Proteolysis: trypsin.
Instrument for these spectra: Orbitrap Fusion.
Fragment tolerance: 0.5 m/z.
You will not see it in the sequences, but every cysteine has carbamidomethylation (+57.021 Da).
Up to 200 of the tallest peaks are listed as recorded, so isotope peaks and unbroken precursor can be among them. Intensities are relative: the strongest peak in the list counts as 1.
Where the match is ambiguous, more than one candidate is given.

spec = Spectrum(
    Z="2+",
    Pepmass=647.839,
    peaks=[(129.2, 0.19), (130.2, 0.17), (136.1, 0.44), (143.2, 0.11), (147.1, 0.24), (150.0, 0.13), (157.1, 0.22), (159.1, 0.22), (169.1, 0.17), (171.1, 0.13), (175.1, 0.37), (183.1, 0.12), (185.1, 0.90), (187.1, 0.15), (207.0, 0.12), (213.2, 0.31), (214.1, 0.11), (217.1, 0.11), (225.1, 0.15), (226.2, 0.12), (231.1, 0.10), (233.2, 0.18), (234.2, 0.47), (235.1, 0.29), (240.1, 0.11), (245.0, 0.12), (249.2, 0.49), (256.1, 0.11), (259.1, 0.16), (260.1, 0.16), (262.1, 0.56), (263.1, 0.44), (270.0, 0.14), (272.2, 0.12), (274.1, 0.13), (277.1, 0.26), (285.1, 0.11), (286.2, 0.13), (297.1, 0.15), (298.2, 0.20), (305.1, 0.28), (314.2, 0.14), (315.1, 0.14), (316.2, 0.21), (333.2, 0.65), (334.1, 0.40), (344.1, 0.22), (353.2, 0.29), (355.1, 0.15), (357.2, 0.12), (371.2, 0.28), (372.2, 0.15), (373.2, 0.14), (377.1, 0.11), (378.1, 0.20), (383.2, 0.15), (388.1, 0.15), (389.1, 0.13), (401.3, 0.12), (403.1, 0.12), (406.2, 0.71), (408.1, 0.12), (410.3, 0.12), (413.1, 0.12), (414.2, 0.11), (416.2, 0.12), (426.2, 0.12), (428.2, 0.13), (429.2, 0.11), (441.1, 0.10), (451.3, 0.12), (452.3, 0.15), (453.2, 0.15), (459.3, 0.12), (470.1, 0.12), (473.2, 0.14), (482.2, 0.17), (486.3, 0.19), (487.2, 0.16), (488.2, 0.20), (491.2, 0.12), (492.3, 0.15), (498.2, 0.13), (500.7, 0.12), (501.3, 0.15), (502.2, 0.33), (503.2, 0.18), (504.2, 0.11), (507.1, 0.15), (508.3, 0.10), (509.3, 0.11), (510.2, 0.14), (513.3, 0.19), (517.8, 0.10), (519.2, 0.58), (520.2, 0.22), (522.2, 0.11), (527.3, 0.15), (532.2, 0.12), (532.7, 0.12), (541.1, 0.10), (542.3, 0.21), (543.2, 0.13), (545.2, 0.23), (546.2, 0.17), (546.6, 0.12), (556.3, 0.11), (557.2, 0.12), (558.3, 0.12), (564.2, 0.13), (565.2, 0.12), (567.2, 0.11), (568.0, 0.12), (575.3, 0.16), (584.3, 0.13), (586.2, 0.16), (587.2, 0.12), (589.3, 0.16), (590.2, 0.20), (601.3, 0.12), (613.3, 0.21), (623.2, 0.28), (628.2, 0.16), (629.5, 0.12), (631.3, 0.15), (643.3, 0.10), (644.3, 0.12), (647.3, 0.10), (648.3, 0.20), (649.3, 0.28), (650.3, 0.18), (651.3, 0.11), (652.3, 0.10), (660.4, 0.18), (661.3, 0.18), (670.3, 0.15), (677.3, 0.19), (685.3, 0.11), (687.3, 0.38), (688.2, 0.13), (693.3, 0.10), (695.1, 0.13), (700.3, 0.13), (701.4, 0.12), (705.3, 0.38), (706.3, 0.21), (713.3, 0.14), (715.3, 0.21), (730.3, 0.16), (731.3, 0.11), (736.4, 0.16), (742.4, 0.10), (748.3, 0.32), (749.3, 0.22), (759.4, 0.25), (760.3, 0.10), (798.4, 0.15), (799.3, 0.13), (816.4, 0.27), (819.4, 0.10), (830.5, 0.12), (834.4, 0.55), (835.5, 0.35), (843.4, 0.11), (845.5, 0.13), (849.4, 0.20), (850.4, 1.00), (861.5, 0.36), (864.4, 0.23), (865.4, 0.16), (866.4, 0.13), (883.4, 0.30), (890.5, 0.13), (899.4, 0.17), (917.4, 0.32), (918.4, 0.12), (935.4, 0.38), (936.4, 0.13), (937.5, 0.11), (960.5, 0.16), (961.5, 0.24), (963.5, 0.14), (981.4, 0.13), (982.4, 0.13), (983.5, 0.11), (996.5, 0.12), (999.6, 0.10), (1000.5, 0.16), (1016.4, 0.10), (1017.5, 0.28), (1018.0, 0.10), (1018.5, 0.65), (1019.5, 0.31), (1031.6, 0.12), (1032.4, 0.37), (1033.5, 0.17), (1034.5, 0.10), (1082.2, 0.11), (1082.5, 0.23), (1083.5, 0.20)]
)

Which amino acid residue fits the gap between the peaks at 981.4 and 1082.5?
It works out to 101.1, which fits threonine (T) (residue mass 101.0).

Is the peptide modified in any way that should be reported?
Affirmative: oxidation on M4.

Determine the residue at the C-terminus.
That is lysine (K).

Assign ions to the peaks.
147.1 y1 +K | 305.1 y3 +GT | 406.2 y4 +T | 519.2 y5 +I | 705.3 y6 +W | 834.4 y7 +E | 981.4 y8 +M(+15.99) | 1082.5 y9 +T | 213.2 b2 +VL | 314.2 b3 +T | 590.2 b5 +M(+15.99)E | 185.1 a2 | 159.1 Imm-W | 520.2 y5 iso1 | 706.3 y6 iso1 | 835.5 y7 iso1

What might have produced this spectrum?
1. VLTM(+15.99)EWITGTK (99%)